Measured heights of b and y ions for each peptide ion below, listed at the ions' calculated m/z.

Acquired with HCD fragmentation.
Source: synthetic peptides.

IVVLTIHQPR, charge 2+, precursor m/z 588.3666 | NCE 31
175.119, 4 y(1)
213.160, 100 b(2)
272.172, 21 y(2)
312.228, 44 b(3)
325.690, 5 y(5)²⁺
376.214, 18 y(6)²⁺
400.230, 20 y(3)
425.312, 5 b(4)
432.756, 32 y(7)²⁺
482.290, 56 y(8)²⁺
526.360, 5 b(5)
531.825, 20 y(9)²⁺
537.289, 57 y(4)
650.373, 36 y(5)
751.421, 94 y(6)
776.503, 3 b(7)
864.505, 77 y(7)
904.561, 3 b(8)
963.573, 87 y(8)
1062.642, 6 y(9)

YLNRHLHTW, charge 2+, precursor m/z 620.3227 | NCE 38
205.097, 31 y(1)
277.155, 5 b(2)
306.145, 33 y(2)
342.682, 10 b(5)²⁺
391.198, 4 b(3)
399.224, 9 b(6)²⁺
443.204, 12 y(3)
467.754, 20 b(7)²⁺
518.278, 7 b(8)²⁺
547.299, 46 b(4)
684.358, 64 b(5)
797.442, 100 b(6)
934.501, 20 b(7)
963.491, 12 y(7)
1076.575, 4 y(8)

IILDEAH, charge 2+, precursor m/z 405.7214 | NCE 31
156.077, 100 y(1)
227.114, 37 y(2)
227.175, 16 b(2)
356.156, 16 y(3)
471.183, 23 y(4)
584.267, 53 y(5)
697.352, 11 y(6)

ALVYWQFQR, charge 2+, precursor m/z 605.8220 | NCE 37
175.119, 23 y(1)
185.128, 100 b(2)
284.197, 21 b(3)
303.178, 8 y(2)
450.246, 20 y(3)
578.305, 34 y(4)
764.384, 62 y(5)
927.447, 70 y(6)
1026.516, 27 y(7)

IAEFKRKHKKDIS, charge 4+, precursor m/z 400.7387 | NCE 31
106.050, 14 y(1)
110.071, 4 H immonium
185.128, 3 b(2)
219.134, 3 y(2)
364.208, 4 y(6)²⁺
422.931, 2 b(10)³⁺
428.256, 2 y(7)²⁺
429.595, 10 y(10)³⁺
461.274, 39 b(11)³⁺
462.256, 4 y(4)
472.609, 11 y(11)³⁺
496.288, 100 y(12)³⁺
506.307, 2 y(8)²⁺
570.354, 7 y(9)²⁺
590.351, 7 y(5)
643.888, 25 y(10)²⁺
691.407, 15 b(11)²⁺
708.410, 5 y(11)²⁺
727.410, 2 y(6)

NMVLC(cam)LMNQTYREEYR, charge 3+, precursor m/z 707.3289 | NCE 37
175.119, 65 y(1)
246.091, 90 b(2)
338.182, 95 y(2)
345.159, 62 b(3)
467.225, 20 y(3)
596.267, 15 y(4)
629.794, 9 y(9)²⁺
695.314, 37 y(10)²⁺
751.856, 31 y(11)²⁺
752.369, 23 y(5)
831.872, 69 y(12)²⁺
888.414, 100 y(13)²⁺
937.948, 64 y(14)²⁺
1258.581, 8 y(9)

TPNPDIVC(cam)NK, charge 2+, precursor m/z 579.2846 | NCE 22
199.108, 50 b(2)
480.234, 100 y(8)²⁺
528.761, 75 y(9)²⁺
845.419, 100 y(7)
959.461, 25 y(8)